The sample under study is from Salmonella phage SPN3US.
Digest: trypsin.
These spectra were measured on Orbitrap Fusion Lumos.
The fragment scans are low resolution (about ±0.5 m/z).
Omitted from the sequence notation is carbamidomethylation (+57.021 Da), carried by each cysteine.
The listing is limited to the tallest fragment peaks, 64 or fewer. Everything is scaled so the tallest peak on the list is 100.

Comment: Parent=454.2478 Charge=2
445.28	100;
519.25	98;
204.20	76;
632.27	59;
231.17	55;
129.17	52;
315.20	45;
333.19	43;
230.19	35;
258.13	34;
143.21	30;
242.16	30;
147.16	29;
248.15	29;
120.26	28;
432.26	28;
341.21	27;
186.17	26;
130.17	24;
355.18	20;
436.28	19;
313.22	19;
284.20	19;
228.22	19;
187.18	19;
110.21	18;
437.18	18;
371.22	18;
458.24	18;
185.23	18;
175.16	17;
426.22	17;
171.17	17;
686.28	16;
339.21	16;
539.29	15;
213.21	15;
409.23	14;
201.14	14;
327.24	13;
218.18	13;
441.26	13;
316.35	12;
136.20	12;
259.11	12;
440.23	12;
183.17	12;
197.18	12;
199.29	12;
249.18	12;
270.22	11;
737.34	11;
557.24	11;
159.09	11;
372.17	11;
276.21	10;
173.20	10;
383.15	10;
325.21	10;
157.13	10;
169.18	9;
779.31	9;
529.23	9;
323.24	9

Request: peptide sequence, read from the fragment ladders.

The neutral mass calculated from the precursor m/z 454.2478 and charge 2+ is 906.481 Da.

Series: y; read from: C-terminus; start: water plus a proton (19.018):
y1 147.16: +128.14 = K/Q
y2 204.20: +57.04 = G
y3 333.19: +128.99 = E
y4 432.26: +99.07 = V
y5 519.25: +86.99 = S
y6 632.27: +113.02 = L/I
y7 779.31: +147.04 = F
MH+ - last y ion: 128.18 = K/Q

This spectrum was matched to QFLSVEGK, which has a computed mass of 906.481 Da. Caveat: nothing in these steps tells L from I or K from Q.

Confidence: 99%
Peak annotations:
- precursor-H2O²⁺, 445.28
- y5, 519.25
- y2, 204.20
- y6, 632.27
- y1-H2O, 129.17
- y3-H2O, 315.20
- y3, 333.19
- b2-H2O, 258.13
- y1, 147.16
- a2, 248.15
- y4, 432.26
- y2-H2O, 186.17
- b3-H2O, 371.22
- b4-H2O, 458.24
- b2, 276.21
- y7, 779.31